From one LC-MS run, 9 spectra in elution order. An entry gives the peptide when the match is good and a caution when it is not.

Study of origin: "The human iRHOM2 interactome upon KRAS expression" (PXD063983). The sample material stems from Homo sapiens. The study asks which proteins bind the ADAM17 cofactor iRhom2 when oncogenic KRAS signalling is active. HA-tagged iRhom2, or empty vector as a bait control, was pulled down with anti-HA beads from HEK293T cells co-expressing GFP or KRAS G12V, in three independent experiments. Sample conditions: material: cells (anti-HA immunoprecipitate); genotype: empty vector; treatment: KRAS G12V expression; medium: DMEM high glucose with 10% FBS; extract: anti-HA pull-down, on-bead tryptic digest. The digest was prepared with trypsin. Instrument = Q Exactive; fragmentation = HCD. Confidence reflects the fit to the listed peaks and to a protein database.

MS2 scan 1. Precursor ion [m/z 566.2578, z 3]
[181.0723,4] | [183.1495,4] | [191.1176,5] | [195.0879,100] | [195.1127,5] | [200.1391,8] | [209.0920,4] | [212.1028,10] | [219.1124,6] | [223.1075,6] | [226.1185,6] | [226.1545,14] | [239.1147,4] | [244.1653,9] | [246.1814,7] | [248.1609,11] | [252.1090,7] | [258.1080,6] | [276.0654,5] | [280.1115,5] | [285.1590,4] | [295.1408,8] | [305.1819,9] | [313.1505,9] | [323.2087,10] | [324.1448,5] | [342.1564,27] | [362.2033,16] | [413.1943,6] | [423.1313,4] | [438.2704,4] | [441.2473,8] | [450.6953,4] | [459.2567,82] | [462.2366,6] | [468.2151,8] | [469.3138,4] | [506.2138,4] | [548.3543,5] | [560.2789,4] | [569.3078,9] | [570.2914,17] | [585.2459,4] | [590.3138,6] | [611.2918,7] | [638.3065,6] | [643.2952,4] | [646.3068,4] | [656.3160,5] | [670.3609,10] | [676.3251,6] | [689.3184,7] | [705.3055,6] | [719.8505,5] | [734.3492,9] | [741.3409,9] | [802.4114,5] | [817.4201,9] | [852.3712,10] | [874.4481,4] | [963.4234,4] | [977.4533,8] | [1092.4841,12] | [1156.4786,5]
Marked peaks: 195.09 is b2 | 459.26 is y5 | 342.16 is b3 | 570.29 is y6-NH3 | 362.20 is y4 | 1092.48 is y10-CH4SO | 248.16 is y2 | 212.10 is int(PGG) | 305.18 is y3 | 313.15 is int(PGGT) | 734.35 is y7 | 569.31 is y6-H2O | 817.42 is y8-CH4SO | 441.25 is y5-H2O | 977.45 is y9-CH4SO | 200.14 is int(AK) | 413.19 is b4 | 462.24 is int(FAKD) | 219.11 is int(FA) | 226.12 is int(QP) | 638.31 is b6-H2O | 1156.48 is y10 | 276.07 is int(DC[+57.0215]) | 324.14 is b3-H2O | 656.32 is b6 | 191.12 is int(FA-CO) | 285.16 is y6-H2O^2 | 963.42 is b8 | 423.13 is int(DC[+57.0215]F)
Proposed peptides: {"GHFAKDC[+57.0215]FM[+15.9949]QPGGTK": "high, 99%"}

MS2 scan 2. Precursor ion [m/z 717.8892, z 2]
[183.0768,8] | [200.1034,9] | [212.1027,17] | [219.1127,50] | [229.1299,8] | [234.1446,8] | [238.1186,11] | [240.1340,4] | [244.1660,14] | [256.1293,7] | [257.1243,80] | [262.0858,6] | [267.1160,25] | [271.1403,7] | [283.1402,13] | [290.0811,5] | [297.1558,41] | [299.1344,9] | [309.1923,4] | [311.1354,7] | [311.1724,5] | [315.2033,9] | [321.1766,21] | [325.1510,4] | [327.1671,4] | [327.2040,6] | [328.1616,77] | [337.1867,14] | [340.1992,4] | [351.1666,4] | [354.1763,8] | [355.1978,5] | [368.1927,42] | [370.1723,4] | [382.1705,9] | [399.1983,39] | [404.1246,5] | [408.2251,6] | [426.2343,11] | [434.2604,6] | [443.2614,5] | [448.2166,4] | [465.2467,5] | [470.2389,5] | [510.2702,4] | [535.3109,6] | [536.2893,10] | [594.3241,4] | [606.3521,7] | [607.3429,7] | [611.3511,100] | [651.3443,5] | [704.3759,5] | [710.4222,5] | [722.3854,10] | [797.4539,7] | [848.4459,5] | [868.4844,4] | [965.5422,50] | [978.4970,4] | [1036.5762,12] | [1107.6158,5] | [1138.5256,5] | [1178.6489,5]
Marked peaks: nothing assigned
Proposed peptides: unknown

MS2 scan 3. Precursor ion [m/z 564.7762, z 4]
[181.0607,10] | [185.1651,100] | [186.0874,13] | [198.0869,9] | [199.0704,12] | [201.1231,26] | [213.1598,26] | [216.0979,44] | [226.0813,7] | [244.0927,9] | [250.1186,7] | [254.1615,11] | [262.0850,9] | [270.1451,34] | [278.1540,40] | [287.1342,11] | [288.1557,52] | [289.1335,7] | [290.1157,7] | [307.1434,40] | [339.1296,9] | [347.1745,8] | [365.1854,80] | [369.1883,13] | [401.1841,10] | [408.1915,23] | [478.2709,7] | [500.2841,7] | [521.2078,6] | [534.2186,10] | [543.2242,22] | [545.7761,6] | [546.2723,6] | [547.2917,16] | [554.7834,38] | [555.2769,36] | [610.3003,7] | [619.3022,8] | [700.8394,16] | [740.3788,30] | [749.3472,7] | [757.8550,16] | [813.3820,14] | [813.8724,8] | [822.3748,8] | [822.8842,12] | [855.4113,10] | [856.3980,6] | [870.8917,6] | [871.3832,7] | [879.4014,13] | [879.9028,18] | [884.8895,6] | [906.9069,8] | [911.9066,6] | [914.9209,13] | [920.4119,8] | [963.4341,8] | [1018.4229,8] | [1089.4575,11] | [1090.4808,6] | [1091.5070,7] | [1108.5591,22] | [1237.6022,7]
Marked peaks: nothing assigned
Proposed peptides: unidentified

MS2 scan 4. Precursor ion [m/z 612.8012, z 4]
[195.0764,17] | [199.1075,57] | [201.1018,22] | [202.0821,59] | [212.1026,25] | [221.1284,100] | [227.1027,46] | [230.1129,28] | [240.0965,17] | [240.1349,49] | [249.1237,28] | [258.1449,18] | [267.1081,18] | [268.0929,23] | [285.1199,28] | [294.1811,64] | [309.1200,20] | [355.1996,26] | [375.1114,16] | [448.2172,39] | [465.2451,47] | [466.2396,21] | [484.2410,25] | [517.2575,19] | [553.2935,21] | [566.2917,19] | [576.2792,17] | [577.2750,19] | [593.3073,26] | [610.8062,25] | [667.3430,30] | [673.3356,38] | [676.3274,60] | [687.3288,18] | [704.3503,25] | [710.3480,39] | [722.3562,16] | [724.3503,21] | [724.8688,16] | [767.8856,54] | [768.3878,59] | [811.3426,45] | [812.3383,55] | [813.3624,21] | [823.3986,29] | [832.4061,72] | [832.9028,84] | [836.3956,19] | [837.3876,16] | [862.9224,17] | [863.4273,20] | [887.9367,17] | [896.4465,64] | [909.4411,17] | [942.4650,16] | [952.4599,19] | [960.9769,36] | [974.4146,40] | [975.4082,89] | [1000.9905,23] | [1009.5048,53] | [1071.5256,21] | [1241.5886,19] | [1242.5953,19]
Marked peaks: 832.90 is y14^2 iso1 | 832.41 is y14^2 | 896.45 is y15^2 | 294.18 is y2 | 202.08 is b2 | 768.39 is y13^2 iso1 | 767.89 is y13^2 | 1009.50 is y17^2 | 465.25 is y4 | 448.22 is y4-NH3 | 673.34 is y17^3 | 960.98 is y16^2 | 667.34 is y11^2 | 823.40 is y14-H2O^2 | 285.12 is b3-H2O | 593.31 is y5 | 355.20 is int(PEK) | 610.81 is y10^2 | 484.24 is int(PEKE) | 1000.99 is y17-NH3^2 | 466.24 is y8-H2O^2 | 553.29 is y9^2 | 836.40 is y7 | 952.46 is y16-NH3^2 | 576.28 is b15^3 | 887.94 is y15-NH3^2 | 722.36 is y6
Proposed peptides: {"NSTQPEKESNLDRLNEQGNFK": "high, 99%"}

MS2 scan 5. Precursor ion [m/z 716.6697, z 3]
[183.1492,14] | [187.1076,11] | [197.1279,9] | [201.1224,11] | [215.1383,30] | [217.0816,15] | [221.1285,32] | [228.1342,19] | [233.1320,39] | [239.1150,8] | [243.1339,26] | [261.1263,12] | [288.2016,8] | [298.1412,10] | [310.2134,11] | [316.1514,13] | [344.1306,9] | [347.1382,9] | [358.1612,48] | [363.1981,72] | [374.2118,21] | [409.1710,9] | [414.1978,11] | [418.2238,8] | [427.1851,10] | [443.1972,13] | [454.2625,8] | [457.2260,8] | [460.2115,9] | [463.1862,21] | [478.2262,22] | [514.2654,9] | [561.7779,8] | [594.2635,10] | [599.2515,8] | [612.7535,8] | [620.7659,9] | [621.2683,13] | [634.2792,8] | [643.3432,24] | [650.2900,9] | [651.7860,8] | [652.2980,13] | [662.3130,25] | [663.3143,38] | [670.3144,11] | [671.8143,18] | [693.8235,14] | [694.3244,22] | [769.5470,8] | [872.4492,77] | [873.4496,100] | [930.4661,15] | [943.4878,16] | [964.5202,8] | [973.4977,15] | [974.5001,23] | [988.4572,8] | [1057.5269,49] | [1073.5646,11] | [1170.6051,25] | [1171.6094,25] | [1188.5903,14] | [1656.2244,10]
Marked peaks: nothing assigned
Proposed peptides: not identified
Several fragments fit a peptide of similar m/z: IEDVTPIPSDSTR (2+, m/z 715.36): 243.13 is b2 | 358.16 is b3 | 363.20 is y3 | 457.23 is b4 | 478.23 is y4 | 662.31 is y6 | 872.45 is y8 | 973.50 is y9

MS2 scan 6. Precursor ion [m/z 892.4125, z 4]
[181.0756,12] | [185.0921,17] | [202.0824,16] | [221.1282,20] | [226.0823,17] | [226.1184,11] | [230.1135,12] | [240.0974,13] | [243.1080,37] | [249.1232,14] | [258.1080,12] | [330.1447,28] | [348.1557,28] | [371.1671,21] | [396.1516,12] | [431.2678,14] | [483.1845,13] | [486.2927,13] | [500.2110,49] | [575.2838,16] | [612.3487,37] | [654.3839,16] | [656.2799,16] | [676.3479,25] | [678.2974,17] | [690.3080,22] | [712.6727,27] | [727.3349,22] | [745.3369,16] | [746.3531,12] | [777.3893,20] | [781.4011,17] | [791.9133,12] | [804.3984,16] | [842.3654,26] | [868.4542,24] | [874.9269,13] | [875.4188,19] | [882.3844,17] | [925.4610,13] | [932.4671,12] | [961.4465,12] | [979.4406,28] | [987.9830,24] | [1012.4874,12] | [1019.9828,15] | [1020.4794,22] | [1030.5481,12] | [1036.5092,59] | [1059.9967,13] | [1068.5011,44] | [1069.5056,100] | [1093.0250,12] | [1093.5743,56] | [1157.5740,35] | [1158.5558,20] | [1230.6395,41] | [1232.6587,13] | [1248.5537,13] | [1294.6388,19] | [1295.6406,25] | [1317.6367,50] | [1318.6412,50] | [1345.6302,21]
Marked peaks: 1036.51 is y19-CH4SO^2 | 1093.57 is y10-CH4SO | 500.21 is b4 | 1068.50 is y19^2 | 1230.64 is y11-CH4SO | 612.35 is y6-CH4SO | 243.11 is b2 | 1157.57 is y10 | 330.14 is int(PSY-H2O) | 348.16 is int(PSY) | 712.67 is y19^3 | 676.35 is y6 | 1295.64 is y11 iso1 | 987.98 is y18-CH4SO^2 | 690.31 is int(PSYLND) | 1020.48 is y18^2 iso1 | 371.17 is b3 | 1294.64 is y11 | 226.08 is b2-NH3 | 804.40 is y7 | 575.28 is int(PSYLN) | 1019.98 is y18^2 | 483.18 is b4-NH3 | 1060.00 is y19-NH3^2 | 932.47 is y8
Proposed peptides: {"NQQEIPSYLNDEPPEGSMKDHPQQQPGM[+15.9949]LSR": "fairly high, 90%"}

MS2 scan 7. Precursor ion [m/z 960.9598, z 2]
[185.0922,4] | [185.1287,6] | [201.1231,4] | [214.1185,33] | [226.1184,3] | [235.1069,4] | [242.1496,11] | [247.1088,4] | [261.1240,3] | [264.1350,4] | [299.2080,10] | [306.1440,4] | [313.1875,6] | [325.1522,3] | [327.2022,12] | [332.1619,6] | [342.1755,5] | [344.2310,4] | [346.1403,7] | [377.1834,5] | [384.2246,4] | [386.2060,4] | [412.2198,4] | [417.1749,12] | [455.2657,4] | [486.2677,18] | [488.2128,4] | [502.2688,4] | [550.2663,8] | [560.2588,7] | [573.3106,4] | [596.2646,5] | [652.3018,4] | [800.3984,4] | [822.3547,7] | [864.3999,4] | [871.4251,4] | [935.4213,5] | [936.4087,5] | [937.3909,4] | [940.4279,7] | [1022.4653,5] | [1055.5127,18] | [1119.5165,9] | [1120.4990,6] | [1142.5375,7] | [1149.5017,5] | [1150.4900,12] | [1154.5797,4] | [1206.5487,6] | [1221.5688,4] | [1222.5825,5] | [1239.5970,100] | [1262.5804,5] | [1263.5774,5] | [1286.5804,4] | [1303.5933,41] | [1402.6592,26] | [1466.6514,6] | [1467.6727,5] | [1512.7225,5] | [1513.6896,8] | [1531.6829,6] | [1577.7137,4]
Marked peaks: 1239.60 is b13-NH3 | 1303.59 is y12 | 214.12 is b3 | 1402.66 is y13-CH4SO | 1055.51 is y10-CH4SO | 486.27 is y4-CH4SO | 327.20 is b4 | 242.15 is int(LQ) | 299.21 is a4 | 1119.52 is y10 | 550.27 is y4 | 1142.54 is y11-CH4SO | 560.26 is y10^2 | 313.19 is int(ALQ) | 1206.55 is y11 | 1466.65 is y13 | 185.13 is int(AL) | 1022.47 is y9 | 935.42 is y8 | 386.21 is y3-NH3 | 455.27 is b5 | 1286.58 is y12-NH3 | 384.22 is int(AALQ) | 652.30 is y12^2 | 502.27 is int(LQYP) | 871.43 is y8-CH4SO | 1577.71 is y14-NH3 | 864.40 is y7 | 185.09 is int(PS) | 261.12 is int(YP)
Proposed peptides: {"AAALQYPSPSAAQDM[+15.9949]VER": "high, 99%"}

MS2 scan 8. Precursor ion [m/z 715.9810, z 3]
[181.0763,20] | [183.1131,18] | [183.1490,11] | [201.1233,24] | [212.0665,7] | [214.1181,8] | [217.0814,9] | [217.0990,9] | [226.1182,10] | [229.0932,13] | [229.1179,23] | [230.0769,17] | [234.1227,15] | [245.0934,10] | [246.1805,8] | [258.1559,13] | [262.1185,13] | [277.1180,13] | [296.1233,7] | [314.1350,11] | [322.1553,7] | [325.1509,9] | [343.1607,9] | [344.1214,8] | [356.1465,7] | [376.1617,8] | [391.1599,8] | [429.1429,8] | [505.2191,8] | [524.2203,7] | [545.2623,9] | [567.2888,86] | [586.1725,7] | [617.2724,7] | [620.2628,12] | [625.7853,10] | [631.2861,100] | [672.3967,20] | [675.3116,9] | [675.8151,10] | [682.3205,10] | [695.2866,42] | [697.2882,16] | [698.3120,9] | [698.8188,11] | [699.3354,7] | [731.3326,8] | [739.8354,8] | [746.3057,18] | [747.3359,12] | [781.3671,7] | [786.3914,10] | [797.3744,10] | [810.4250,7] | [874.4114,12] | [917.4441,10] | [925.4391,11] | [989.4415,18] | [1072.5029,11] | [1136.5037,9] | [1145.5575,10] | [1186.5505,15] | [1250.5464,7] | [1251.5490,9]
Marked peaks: 631.29 is y5-CH4SO | 695.29 is y5 | 201.12 is a2 | 229.12 is b2 | 989.44 is y8-CH4SO | 258.16 is y2-CH4SO | 874.41 is y7-CH4SO | 698.82 is y11-H2O^2 iso1 | 1251.55 is y10-CH4SO iso1 | 343.16 is b3 | 325.15 is b3-H2O | 698.31 is y11-H2O^2 | 1136.50 is y9-CH4SO | 217.10 is y3-H2O^2 | 1250.55 is y10-CH4SO | 322.16 is y2
Proposed peptides: {"LDNNFEVNFDKDPM[+15.9949]EM[+15.9949]R": "fairly high, 90%"}

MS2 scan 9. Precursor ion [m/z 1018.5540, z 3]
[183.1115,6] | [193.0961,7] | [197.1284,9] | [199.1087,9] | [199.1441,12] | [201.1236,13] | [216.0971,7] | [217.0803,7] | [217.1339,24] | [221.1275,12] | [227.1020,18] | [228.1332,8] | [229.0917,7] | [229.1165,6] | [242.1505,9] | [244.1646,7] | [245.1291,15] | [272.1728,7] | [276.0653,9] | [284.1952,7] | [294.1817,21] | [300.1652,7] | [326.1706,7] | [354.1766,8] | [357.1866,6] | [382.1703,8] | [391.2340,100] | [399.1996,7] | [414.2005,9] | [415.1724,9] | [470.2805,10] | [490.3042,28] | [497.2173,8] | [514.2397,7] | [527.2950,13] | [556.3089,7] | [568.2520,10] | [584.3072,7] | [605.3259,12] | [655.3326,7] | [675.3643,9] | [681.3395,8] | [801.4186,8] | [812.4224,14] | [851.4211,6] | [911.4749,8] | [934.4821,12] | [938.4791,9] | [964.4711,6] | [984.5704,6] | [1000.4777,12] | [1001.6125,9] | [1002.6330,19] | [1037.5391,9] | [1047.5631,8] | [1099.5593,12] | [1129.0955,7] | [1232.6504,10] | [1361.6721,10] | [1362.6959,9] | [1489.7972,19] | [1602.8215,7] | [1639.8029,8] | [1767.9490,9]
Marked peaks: 391.23 is y3 | 490.30 is y4 | 294.18 is y2 | 1489.80 is y13 | 527.30 is b5 | 934.48 is y8 | 605.33 is y5 | 470.28 is b4 | 1361.67 is y12 | 1232.65 is y11 | 415.17 is int(WGGN) | 911.47 is b17^2 | 681.34 is y12^2 | 1047.56 is y9 | 584.31 is b6 | 284.20 is b3 | 1129.10 is y20^2 | 229.09 is int(GGN) | 851.42 is b9-NH3
Proposed peptides: {"LGIWGGNVALDNLQIKENALSELDVPFK": "fairly high, 90%"}